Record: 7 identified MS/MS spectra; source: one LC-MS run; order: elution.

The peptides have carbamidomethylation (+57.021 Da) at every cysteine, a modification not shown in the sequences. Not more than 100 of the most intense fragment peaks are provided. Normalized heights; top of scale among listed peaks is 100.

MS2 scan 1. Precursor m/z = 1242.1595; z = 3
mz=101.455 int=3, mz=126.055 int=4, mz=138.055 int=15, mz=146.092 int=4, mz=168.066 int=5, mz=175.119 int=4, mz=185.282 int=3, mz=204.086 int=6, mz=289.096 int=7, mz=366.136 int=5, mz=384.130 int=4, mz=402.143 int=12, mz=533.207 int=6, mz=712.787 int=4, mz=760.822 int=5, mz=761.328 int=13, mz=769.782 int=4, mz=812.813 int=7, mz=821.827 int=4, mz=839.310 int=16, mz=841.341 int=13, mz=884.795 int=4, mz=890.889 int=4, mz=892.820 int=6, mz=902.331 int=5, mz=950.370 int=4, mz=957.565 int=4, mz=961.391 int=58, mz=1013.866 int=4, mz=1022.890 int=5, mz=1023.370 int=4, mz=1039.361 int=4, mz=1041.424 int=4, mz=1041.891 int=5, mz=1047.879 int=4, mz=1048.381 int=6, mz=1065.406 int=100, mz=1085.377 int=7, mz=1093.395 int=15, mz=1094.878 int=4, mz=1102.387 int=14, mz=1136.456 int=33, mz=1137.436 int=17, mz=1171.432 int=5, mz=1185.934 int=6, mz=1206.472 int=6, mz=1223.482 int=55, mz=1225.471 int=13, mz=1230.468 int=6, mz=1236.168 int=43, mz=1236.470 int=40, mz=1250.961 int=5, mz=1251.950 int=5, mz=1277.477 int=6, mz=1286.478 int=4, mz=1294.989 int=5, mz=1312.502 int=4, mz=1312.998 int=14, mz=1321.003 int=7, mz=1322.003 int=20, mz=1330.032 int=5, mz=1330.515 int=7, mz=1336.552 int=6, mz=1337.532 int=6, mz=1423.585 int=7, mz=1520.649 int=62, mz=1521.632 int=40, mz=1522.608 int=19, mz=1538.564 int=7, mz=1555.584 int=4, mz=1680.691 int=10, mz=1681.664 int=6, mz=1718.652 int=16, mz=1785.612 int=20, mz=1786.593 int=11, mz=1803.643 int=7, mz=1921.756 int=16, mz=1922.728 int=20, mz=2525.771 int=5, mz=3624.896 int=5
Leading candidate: QCPAHSHYELCGDSCPGSCPSLSAPEGCESACR with an M+1 precursor
P(correct): 90%
Assigned peaks: y1 = 175.119; b2 = 289.096; SCPG internal = 402.143; y9^2 = 533.207; y14^2 = 760.822; y14^2 13C = 761.328; b13-NH3^2 = 769.782; b14-H2O^2 = 812.813; b14^2 = 821.827; y7 = 839.310; b15-H2O^2 = 892.820; b16^2 = 950.370; y18^2 = 961.391; b18-NH3^2 = 1013.866; y19^2 = 1041.424; y9-NH3 = 1048.381; y9 = 1065.406; b9-NH3 = 1093.395; b19^2 = 1102.387; y10 = 1136.456; b21-NH3^2 = 1185.934; y11-NH3 = 1206.472; y11 = 1223.482; p-NH3^3 = 1236.168; y23^2 = 1250.961; b24-H2O^2 = 1321.003; b24^2 = 1330.032; y12 = 1336.552; y13 = 1423.585; y14 = 1520.649; b13-NH3 = 1538.564; b13 = 1555.584; y15 = 1680.691; b15-NH3 = 1785.612; y18 = 1921.756

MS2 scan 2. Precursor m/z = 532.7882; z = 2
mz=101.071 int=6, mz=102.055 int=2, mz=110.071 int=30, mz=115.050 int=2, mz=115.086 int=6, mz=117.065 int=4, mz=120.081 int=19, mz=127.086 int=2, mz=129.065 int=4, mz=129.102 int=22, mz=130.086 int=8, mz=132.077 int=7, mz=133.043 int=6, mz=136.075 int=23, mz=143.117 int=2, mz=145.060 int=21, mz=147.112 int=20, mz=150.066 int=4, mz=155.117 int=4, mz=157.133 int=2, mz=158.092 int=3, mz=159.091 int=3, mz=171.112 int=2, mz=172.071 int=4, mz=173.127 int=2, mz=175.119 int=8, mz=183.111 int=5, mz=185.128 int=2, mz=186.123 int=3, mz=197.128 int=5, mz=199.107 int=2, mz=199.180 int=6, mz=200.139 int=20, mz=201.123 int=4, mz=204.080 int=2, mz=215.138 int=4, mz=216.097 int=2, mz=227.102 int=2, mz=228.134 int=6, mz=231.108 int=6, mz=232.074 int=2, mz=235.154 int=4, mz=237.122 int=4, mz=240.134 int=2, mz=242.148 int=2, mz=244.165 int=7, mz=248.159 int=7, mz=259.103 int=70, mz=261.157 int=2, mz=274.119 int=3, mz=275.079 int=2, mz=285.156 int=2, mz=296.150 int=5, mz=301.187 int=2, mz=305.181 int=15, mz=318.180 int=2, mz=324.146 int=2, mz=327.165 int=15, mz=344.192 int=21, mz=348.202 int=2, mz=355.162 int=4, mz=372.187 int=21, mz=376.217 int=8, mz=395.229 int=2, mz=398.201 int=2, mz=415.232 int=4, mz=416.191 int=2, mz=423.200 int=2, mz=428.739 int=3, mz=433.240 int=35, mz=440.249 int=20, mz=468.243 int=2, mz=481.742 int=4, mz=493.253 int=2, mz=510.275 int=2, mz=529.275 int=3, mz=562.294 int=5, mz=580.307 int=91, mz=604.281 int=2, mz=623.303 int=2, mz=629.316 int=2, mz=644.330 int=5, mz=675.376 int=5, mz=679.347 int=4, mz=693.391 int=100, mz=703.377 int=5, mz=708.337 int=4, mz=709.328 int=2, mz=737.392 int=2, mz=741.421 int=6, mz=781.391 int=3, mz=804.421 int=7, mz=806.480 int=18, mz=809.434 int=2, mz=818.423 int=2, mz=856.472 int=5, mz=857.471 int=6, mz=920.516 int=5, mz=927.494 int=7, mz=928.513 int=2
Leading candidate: (carb)-TNLIFGQTK
P(correct): 99%
Assigned peaks: Q immonium = 101.071; a1 = 117.065; F immonium = 120.081; y1-H2O = 129.102; y1-NH3 = 130.086; b1 = 145.060; y1 = 147.112; NL-CO internal = 200.139; NL internal = 228.134; a2 = 231.108; y2 = 248.159; b2 = 259.103; IF internal = 261.157; IFG internal = 318.180; a3 = 344.192; b3-NH3 = 355.162; b3 = 372.187; y3 = 376.217; y7-NH3^2 = 395.229; y4-H2O = 415.232; y4 = 433.240; b4-NH3 = 468.243; y5-H2O = 562.294; y5 = 580.307; y6-H2O = 675.376; y6 = 693.391; y7 = 806.480; y8 = 920.516

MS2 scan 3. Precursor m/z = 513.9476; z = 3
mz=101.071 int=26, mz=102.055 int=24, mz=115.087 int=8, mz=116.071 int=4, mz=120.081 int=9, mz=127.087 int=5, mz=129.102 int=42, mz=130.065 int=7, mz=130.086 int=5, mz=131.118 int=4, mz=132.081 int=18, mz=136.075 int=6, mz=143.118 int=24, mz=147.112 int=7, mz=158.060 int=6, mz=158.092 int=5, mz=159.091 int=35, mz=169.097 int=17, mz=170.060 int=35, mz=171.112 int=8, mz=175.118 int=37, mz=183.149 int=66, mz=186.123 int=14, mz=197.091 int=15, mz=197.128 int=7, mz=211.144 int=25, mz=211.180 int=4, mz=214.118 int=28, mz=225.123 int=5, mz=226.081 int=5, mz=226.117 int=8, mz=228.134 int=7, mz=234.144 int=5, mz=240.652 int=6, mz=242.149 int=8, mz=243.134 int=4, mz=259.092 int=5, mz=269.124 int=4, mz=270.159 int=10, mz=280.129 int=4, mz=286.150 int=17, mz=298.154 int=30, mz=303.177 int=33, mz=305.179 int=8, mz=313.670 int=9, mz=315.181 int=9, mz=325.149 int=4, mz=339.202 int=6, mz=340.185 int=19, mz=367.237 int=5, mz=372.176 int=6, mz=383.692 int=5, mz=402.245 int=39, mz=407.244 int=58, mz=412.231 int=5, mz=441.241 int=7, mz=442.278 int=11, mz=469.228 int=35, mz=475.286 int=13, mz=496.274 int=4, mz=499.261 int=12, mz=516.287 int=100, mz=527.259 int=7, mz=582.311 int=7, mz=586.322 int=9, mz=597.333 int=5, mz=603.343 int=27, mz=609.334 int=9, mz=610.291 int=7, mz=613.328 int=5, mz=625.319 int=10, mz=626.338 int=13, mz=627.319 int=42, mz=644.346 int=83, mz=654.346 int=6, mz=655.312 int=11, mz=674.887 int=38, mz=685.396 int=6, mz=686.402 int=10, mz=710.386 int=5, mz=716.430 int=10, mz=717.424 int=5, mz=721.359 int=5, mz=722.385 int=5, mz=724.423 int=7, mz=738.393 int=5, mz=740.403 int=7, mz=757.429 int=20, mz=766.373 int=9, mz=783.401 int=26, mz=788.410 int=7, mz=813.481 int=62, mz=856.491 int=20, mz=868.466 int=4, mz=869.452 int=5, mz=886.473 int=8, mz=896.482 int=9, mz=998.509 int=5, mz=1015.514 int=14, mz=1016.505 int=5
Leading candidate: WKPIEELQNVQR
P(correct): 99%
Assigned peaks: Q immonium = 101.071; E immonium = 102.055; b2^2 = 158.092; W immonium = 159.091; y1 = 175.118; y2-NH3 = 286.150; b2-NH3 = 298.154; y2 = 303.177; b2 = 315.181; PIE internal = 340.185; IEE internal = 372.176; b6-NH3^2 = 383.692; y3 = 402.245; b3 = 412.231; PIEE internal = 469.228; y4-NH3 = 499.261; y4 = 516.287; PIEEL internal = 582.311; y10^2 = 613.328; y5-NH3 = 627.319; y5 = 644.346; y6-NH3 = 740.403; y6 = 757.429; b6-NH3 = 766.373; b6 = 783.401; y7-H2O = 868.466; y7-NH3 = 869.452; y7 = 886.473; b7 = 896.482; y8 = 1015.514

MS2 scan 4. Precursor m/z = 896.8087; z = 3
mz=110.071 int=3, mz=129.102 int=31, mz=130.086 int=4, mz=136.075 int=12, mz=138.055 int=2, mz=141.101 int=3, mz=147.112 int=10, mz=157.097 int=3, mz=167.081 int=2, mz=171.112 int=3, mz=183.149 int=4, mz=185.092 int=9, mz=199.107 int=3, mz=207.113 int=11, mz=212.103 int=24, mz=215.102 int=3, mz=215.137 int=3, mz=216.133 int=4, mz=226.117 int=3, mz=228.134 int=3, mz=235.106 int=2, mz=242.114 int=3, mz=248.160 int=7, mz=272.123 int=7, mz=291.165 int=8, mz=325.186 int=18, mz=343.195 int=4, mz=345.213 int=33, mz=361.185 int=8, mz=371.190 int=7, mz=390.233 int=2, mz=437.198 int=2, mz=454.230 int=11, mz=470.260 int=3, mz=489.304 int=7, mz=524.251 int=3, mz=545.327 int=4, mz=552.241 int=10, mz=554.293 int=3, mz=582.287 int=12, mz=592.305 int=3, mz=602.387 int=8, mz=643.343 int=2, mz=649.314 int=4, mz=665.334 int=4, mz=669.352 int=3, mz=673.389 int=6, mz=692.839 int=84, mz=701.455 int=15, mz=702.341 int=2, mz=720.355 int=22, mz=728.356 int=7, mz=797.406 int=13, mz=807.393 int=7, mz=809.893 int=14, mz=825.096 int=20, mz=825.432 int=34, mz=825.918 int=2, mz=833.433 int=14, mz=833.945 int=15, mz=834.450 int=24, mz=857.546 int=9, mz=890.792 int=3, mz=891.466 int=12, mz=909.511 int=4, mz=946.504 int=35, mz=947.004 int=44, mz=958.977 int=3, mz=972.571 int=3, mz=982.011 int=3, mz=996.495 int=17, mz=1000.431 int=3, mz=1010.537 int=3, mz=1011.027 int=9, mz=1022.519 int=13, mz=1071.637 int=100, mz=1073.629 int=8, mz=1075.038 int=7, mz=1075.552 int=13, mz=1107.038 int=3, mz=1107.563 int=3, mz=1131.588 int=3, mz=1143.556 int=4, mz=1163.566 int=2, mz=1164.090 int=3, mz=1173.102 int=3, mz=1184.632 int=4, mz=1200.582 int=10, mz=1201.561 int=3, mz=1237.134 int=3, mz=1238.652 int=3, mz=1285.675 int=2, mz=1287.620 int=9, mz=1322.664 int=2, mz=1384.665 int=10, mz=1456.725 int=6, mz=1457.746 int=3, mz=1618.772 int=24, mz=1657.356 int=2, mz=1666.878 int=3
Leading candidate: SKPNIEGAPGAPIGNTFQHVQSLPTK
P(correct): 99%
Assigned peaks: H immonium = 110.071; y1-H2O = 129.102; y1-NH3 = 130.086; y1 = 147.112; b3^2 = 157.097; b2-NH3 = 199.107; b2 = 216.133; GAP internal = 226.117; y2 = 248.160; PNI internal = 325.186; y3 = 345.213; IEGA internal = 371.190; PNIE internal = 454.230; y5 = 545.327; PNIEGA internal = 582.287; y11^2 = 643.343; b6 = 669.352; y6 = 673.389; y13-NH3^2 = 720.355; b8 = 797.406; y24^3 = 825.096; y15-NH3^2 = 825.432; y15^2 = 833.945; y15^2 13C = 834.450; p-H2O^3 = 890.792; y8 = 909.511; y18^2 = 946.504; y18^2 13C = 947.004; b19^2 = 958.977; y19^2 = 982.011; y20^2 = 1010.537; b11 = 1022.519; y21^2 = 1075.038; b22-H2O^2 = 1107.038; b22-NH3^2 = 1107.563; y22^2 = 1131.588; b23-NH3^2 = 1164.090; y10 = 1184.632; y24^2 = 1237.134; y11 = 1285.675; y13 = 1456.725; y15 = 1666.878

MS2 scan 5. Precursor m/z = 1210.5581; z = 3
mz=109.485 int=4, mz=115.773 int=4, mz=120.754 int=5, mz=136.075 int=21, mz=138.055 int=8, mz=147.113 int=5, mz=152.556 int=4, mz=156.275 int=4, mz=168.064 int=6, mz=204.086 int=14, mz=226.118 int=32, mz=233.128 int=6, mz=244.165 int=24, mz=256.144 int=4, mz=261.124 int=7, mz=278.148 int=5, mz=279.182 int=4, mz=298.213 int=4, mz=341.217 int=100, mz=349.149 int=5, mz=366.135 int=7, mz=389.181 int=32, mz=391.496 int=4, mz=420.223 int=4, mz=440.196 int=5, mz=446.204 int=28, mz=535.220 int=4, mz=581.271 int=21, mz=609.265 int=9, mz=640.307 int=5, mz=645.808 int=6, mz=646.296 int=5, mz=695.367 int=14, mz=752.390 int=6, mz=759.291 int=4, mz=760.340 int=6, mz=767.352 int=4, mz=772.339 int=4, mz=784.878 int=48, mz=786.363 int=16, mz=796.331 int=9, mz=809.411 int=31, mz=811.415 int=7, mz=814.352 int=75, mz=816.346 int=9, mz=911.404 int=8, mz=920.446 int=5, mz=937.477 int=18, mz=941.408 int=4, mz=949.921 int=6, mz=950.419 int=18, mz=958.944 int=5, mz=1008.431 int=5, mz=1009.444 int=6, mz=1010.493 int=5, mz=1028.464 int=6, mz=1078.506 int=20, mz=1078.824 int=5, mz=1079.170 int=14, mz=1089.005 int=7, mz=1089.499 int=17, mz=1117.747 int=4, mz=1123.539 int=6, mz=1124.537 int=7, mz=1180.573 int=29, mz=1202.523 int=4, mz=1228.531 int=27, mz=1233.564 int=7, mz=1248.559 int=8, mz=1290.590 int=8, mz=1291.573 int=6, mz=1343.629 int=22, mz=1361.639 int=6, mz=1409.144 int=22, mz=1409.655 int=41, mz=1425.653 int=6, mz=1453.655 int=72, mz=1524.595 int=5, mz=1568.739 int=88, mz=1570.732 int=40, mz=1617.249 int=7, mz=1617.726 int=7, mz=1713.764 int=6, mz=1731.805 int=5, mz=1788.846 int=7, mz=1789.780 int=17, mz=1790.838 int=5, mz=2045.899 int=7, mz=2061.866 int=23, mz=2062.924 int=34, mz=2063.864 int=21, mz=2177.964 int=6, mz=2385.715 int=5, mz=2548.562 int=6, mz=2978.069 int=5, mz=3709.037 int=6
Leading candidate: GPGPMGGPYPPPQGYPYQGYPQYGWQGGPQEPPK
P(correct): 99%
Assigned peaks: Y immonium = 136.075; y1 = 147.113; PQ internal = 226.118; PY-CO internal = 233.128; y2 = 244.165; PY internal = 261.124; y3 = 341.217; QGY internal = 349.149; PYQ internal = 389.181; PPPQ internal = 420.223; b5 = 440.196; PQGY internal = 446.204; PYQGY internal = 609.265; PPPQGY internal = 640.307; y6 = 695.367; y7 = 752.390; PQYGWQ internal = 760.340; y14^2 = 784.878; a9 = 786.363; b9-H2O = 796.331; y8 = 809.411; b9 = 814.352; b10 = 911.404; y9-NH3 = 920.446; y9 = 937.477; y17-NH3^2 = 950.419; y17^2 = 958.944; y19^2 = 1089.005; y19^2 13C = 1089.499; y10 = 1123.539; y10 13C = 1124.537; y11 = 1180.573; b13 = 1233.564; b14 = 1290.590; y12 = 1343.629; a15 = 1425.653; b15 = 1453.655; y14 = 1568.739; b17 = 1713.764; y15 = 1731.805; y16 = 1788.846; y18-NH3 = 2062.924

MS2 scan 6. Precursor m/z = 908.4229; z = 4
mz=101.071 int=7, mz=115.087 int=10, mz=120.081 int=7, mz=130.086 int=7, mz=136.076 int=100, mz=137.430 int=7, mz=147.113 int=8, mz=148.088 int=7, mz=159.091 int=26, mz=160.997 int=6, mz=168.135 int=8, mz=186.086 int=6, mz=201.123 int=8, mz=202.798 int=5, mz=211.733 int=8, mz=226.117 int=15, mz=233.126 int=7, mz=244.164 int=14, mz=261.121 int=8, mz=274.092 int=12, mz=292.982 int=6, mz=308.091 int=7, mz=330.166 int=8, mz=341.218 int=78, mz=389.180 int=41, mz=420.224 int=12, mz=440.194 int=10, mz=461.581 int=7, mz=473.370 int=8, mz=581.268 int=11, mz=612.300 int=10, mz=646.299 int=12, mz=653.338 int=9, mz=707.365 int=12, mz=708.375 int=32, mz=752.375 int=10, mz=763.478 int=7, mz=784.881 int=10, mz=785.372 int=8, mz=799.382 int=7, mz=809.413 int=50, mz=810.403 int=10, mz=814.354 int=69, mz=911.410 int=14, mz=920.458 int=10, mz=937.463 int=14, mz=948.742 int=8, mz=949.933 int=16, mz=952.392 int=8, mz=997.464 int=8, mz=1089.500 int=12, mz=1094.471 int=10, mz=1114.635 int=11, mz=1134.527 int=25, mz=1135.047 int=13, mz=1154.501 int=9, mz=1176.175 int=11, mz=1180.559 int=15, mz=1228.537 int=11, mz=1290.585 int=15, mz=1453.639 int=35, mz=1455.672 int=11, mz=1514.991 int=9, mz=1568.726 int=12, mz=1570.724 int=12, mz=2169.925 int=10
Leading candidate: GPGPMGGPYPPPQGYPYQGYPQYGWQGGPQEPPK with an M+1 precursor
P(correct): 90%
Assigned peaks: Q immonium = 101.071; y1-NH3 = 130.086; Y immonium = 136.076; y1 = 147.113; W immonium = 159.091; QG internal = 186.086; PQ internal = 226.117; PY-CO internal = 233.126; y2 = 244.164; PY internal = 261.121; y3 = 341.218; PYQ internal = 389.180; PPPQ internal = 420.224; b5 = 440.194; y14^2 = 784.881; y8 = 809.413; b9 = 814.354; b10 = 911.410; y9-NH3 = 920.458; y9 = 937.463; y17-H2O^2 = 949.933; y11 = 1180.559; b14 = 1290.585; b15 = 1453.639; y14 = 1568.726

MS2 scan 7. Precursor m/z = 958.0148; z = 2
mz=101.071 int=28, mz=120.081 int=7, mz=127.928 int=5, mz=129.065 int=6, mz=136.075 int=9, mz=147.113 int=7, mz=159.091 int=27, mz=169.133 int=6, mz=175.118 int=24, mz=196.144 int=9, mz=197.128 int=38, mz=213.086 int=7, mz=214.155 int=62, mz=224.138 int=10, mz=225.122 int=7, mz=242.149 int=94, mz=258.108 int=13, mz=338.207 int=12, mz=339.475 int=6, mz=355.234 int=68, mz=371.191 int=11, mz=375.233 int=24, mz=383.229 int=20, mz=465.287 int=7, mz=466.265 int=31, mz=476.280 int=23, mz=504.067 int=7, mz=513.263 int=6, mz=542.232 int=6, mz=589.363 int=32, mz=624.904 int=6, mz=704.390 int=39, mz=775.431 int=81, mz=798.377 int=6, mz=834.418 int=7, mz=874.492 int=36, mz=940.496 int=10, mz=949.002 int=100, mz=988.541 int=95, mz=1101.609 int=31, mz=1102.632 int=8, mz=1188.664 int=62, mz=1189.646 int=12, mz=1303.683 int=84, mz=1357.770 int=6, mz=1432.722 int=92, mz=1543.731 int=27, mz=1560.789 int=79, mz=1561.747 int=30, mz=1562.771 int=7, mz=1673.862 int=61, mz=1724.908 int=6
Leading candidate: QLLQEDSLNVADLTSLR
P(correct): 99%
Assigned peaks: a1 = 101.071; y1 = 175.118; a2 = 214.155; b2-H2O = 224.138; b2-NH3 = 225.122; b2 = 242.149; QE internal = 258.108; b3-NH3 = 338.207; b3 = 355.234; LQE internal = 371.191; y3 = 375.233; b4-H2O = 465.287; b4-NH3 = 466.265; y4 = 476.280; y5 = 589.363; y6 = 704.390; y7 = 775.431; y8 = 874.492; p-H2O^2 = 949.002; y9 = 988.541; y10 = 1101.609; y11 = 1188.664; y12 = 1303.683; y13 = 1432.722; y14-NH3 = 1543.731; y14 = 1560.789; y15 = 1673.862

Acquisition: Biological source: Homo sapiens. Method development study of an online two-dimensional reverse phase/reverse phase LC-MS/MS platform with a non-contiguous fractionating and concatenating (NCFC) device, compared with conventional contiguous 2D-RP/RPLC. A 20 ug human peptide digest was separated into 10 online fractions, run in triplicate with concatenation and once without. The sample: fraction: 08. Fragmentation was carried out by HCD.